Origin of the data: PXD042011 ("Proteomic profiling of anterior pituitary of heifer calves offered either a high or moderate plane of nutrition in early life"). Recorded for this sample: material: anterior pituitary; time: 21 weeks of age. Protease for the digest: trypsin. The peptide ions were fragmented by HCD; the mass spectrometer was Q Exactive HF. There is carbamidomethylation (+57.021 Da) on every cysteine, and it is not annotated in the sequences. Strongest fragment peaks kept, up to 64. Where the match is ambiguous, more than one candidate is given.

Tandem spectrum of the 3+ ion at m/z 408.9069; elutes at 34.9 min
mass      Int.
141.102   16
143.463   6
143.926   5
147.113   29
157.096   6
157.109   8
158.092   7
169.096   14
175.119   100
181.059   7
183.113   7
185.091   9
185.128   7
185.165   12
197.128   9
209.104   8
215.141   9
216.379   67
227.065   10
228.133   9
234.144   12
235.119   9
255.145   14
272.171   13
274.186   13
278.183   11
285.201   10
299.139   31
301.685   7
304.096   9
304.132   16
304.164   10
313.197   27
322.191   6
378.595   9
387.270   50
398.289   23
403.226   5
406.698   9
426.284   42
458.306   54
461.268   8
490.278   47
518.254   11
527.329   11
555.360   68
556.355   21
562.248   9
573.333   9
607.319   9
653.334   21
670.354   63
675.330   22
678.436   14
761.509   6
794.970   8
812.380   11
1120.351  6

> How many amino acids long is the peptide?
Residues: 11.

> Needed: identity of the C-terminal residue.
Arginine, R.

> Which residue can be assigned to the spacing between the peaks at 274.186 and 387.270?
Here the gap is 113.084, a match for leucine or isoleucine (L/I) with its residue mass of 113.084.

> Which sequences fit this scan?
RGVIEDPALVR
How sure: 0.99

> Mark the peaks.
141.102 (int PA-CO); 157.096 (int GV); 157.109 (y1-H2O); 158.092 (y1-NH3); 169.096 (int PA); 175.119 (y1); 185.128 (int AL); 274.186 (y2); 278.183 (y5++); 285.201 (a3); 313.197 (b3); 387.270 (y3); 398.289 (a4); 403.226 (precursor-NH3+++); 426.284 (b4); 458.306 (y4); 555.360 (y5); 670.354 (b6)

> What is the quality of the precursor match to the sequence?
m/z (calc) = 408.9068; error = +0.2 ppm.

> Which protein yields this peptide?
NADH dehydrogenase [ubiquinone] 1 beta subcomplex subunit 4 (NDUFB4, P48305), residues 57 to 67; number of other genes with the same peptide: 2.

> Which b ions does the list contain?
b3, b4 and b6.